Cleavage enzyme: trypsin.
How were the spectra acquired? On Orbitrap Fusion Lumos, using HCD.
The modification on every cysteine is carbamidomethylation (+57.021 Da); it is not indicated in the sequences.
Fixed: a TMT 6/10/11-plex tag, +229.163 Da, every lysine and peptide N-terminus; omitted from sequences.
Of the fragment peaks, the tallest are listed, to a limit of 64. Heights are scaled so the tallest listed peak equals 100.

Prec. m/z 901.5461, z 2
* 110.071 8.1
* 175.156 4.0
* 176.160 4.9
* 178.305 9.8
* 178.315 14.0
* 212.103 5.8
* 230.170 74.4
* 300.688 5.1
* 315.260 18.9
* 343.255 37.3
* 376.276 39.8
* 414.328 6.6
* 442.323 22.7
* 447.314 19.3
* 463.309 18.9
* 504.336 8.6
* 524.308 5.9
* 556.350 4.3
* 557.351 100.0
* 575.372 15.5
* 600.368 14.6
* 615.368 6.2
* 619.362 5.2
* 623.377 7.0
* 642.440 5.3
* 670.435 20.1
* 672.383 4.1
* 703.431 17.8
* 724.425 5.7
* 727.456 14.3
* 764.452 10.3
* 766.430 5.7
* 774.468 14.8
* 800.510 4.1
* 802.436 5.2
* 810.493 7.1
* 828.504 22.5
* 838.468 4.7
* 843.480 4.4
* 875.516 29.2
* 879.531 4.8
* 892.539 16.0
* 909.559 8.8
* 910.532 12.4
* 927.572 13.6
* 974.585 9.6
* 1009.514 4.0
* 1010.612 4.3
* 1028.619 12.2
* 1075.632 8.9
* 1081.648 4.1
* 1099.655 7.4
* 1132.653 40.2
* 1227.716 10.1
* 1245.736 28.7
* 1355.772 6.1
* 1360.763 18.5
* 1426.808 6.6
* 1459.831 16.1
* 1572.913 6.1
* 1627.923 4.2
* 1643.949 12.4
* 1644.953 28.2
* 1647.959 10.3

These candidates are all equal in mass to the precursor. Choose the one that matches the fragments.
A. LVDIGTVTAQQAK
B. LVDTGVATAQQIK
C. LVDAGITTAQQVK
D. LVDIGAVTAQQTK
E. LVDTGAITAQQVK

Candidate A.

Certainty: 99%
Assignments: [(557.351, "b3"), (230.170, "cleaved tag"), (1132.653, "y9"), (376.276, "y1"), (343.255, "b1"), (875.516, "y6"), (1245.736, "y10"), (442.323, "b2"), (828.504, "b6"), (670.435, "b4"), (447.314, "y2"), (315.260, "a1"), (1360.763, "y11"), (703.431, "y4"), (1459.831, "y12"), (892.539, "precursor-H2O++"), (575.372, "y3"), (774.468, "y5"), (727.456, "b5"), (927.572, "b7"), (1028.619, "b8"), (1227.716, "b10"), (974.585, "y7"), (1075.632, "y8"), (909.559, "b7-H2O"), (1099.655, "b9"), (810.493, "b6-H2O"), (623.377, "y10++"), (414.328, "a2"), (1426.808, "b12"), (1355.772, "b11"), (642.440, "a4"), (1010.612, "b8-H2O"), (1081.648, "b9-H2O"), (800.510, "a6")]